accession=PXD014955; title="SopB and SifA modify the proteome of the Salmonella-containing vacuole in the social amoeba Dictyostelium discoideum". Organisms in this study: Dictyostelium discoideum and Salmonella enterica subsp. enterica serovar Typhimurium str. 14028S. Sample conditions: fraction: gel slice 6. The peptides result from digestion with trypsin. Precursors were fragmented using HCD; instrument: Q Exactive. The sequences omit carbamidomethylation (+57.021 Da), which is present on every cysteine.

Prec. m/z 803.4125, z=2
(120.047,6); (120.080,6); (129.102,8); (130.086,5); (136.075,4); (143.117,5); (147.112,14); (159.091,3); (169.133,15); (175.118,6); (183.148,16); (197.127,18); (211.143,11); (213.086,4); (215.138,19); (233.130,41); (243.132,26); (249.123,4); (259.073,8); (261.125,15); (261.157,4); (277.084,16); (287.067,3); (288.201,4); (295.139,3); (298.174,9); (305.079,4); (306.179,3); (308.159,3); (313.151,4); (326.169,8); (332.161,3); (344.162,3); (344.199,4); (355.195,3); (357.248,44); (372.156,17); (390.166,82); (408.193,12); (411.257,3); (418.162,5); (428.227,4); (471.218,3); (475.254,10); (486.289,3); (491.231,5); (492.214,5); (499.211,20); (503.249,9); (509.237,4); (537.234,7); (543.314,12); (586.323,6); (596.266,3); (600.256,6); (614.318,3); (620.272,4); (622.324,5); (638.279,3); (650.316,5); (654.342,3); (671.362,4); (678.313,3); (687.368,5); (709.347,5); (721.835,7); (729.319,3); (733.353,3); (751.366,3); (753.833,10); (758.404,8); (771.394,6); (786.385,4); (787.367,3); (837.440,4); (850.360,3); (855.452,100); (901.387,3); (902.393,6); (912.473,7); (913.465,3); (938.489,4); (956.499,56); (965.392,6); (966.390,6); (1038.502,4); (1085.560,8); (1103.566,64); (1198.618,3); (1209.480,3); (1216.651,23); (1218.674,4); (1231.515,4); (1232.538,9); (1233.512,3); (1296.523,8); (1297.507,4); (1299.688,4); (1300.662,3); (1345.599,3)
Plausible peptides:
- LEM[+15.9949]IFTPSQGEPIK: 99%
Modified residues: oxidation on M3; Molecular formula: C72H116N16O23S; Monoisotopic mass: 1604.8120 Da; Mass error: -1.0 ppm; Explained intensity: 75%; Bonds covered: 11 of 13; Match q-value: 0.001; Protein: Isocitrate dehydrogenase [NADP], mitochondrial (idhM, Q75JR2); Protein's organism: Dictyostelium discoideum; Precursor neutral mass: 1604.810 Da; Stretches of unproven order: L1-E2, P12-I13
Ion assignments: y1 = 147.112; y3 = 357.248; y4 = 486.289; y5 = 543.314; y6 = 671.362; y7 = 758.404; y8 = 855.452; y8^2 = 428.227; y9 = 956.499; y10 = 1103.566; y11 = 1216.651; b2 = 243.132; b3 = 390.166; b4 = 503.249; b5 = 650.316; b6 = 751.366; y1-H2O = 129.102; y1-NH3 = 130.086; y6-NH3 = 654.342; y8-H2O = 837.440; y9-H2O = 938.489; y10-H2O = 1085.560; y12-CH4SO = 1299.688; b3-CH4SO = 326.169; b3-H2O = 372.156; b5-CH4SO = 586.323; b6-CH4SO = 687.368; b6-H2O = 733.353; b11-NH3 = 1232.538; a2 = 215.138; a4 = 475.254; a5 = 622.324; PI-CO internal = 183.148; PI internal = 211.143; M[+15.9949]I-CO internal = 233.130; FT internal = 249.123; EM[+15.9949]-H2O internal = 259.073; M[+15.9949]I internal = 261.125; IF internal = 261.157; EM[+15.9949] internal = 277.084; PSQ-H2O internal = 295.139; PSQ internal = 313.151; M[+15.9949]IF internal = 408.193; PSQGE internal = 499.211; M[+15.9949]IFT internal = 509.237; EM[+15.9949]IF internal = 537.234; PSQGEP internal = 596.266; immonium F = 120.080